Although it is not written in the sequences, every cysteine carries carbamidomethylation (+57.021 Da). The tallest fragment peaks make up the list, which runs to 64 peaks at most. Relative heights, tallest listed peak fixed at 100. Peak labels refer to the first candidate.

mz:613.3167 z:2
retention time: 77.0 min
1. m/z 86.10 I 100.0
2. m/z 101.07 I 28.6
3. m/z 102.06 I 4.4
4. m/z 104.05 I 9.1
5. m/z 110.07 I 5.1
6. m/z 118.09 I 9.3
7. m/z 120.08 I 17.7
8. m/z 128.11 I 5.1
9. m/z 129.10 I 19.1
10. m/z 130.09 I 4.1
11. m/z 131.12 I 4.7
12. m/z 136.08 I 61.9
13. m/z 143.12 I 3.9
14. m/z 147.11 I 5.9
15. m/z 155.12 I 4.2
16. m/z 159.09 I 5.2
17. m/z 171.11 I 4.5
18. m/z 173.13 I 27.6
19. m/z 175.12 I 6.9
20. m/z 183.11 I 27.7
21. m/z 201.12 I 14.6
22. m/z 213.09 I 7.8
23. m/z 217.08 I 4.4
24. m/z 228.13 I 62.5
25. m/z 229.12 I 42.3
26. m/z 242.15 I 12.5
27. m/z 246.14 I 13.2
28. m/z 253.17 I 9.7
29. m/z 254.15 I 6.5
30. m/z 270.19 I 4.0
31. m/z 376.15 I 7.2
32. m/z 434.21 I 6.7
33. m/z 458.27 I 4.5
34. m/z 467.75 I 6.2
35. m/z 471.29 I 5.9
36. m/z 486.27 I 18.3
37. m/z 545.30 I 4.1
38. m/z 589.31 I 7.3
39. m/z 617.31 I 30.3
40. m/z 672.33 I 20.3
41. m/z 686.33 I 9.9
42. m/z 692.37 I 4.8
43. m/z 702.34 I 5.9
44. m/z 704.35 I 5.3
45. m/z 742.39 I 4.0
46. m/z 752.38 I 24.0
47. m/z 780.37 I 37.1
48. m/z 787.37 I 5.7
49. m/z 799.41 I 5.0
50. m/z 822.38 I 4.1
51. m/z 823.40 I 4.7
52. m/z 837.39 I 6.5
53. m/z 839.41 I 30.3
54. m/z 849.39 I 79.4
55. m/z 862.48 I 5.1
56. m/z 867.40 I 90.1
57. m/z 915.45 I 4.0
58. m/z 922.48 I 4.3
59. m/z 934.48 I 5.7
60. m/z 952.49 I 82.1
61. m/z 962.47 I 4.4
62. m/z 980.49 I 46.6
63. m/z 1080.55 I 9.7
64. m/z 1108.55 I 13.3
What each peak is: 118.09: y(1) +V, 246.14: y(2) +Q, 270.19: b(2) +LR, 486.27: b(4) +SE, 617.31: b(5) +M, 780.37: b(6) +Y, 867.40: b(7) +S, 434.21: b(7)^2+, 980.49: b(8) +L, 1108.55: b(9) +Q, 228.13: y(2)-H2O, 229.12: y(2)-NH3, 253.17: b(2)-NH3, 849.39: b(7)-H2O, 962.47: b(8)-H2O, 458.27: a(4), 589.31: a(5), 752.38: a(6), 839.41: a(7), 952.49: a(8), 1080.55: a(9), 173.13: int(SL-CO), 183.11: int(SL-H2O), 201.12: int(SL), 217.08: int(SE), 242.15: int(LQ), 86.10: Imm-L/I, 101.07: Imm-Q, 102.06: Imm-E, 104.05: Imm-M, 136.08: Imm-Y
Potential peptides: {"LRSEMYSLQV": 0.99}
Modifications: none | Precursor error: +1.3 ppm | Matched intensity: 81% | Species: Mytilus edulis | Neutral mass: 1224.619 Da | Residues whose order the peaks leave open: L1-R2, S3-E4

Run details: Sample from Mytilus edulis. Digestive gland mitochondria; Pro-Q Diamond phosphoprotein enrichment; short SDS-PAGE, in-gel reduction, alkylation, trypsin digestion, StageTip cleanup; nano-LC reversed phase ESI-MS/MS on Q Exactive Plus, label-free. Conditions of this sample: material: digestive gland mitochondria; extract: phosphoprotein enrichment; treatment: hypoxia-reoxygenation (10 min anoxia, 15 min reoxygenation). Cleaved with trypsin.